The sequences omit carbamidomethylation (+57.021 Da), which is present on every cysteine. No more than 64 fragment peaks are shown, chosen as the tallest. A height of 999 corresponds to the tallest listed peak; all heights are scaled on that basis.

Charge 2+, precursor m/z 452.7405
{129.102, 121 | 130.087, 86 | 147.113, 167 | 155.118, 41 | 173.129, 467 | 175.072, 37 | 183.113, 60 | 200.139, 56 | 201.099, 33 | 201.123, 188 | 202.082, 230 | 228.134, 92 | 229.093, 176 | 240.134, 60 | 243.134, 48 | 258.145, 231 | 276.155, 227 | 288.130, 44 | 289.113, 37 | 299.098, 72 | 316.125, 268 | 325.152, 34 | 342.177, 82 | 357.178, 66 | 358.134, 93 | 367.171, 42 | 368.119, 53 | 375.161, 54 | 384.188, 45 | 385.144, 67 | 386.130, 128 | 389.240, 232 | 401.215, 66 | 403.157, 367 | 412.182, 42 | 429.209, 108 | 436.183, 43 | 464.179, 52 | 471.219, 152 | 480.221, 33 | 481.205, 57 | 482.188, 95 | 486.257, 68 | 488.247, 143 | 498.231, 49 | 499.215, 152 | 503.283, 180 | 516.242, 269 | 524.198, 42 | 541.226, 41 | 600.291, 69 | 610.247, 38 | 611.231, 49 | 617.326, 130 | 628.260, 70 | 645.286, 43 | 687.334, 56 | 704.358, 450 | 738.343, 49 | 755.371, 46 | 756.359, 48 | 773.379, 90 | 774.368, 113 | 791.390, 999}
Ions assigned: 147.113 y1 +K; 276.155 y2 +E; 389.240 y3 +L; 503.283 y4 +N; 617.326 y5 +N; 704.358 y6 +S; 791.390 y7 +S; 201.123 b2 +IS; 516.242 b5 +SNN; 129.102 y1-H2O; 130.087 y1-NH3; 258.145 y2-H2O; 486.257 y4-NH3; 687.334 y6-NH3; 773.379 y7-H2O; 774.368 y7-NH3; 183.113 b2-H2O; 384.188 b4-H2O; 498.231 b5-H2O; 499.215 b5-NH3; 173.129 a2; 488.247 a5; 175.072 internal SS; 200.139 internal NL-CO; 201.099 internal NN-CO; 202.082 internal SN; 228.134 internal NL; 229.093 internal NN; 243.134 internal LE; 289.113 internal SSN; 316.125 internal SNN; 342.177 internal NNL; 357.178 internal NLE; 403.157 internal SSNN; 429.209 internal SNNL; 471.219 internal NNLE
Sequence: ISSNNLEK 99%
Modified residues: none
Formula: C37H65N11O15
Calculated mass: 903.4662 Da
Share of listed intensity explained: 80%
Cleavages seen: 7 of 7
Precursor neutral mass: 903.466 Da
Order not shown by the fragments: none

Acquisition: Recorded for this sample: run type: standard. Peptide fragmentation: HCD. Sample: chemically synthesised peptides.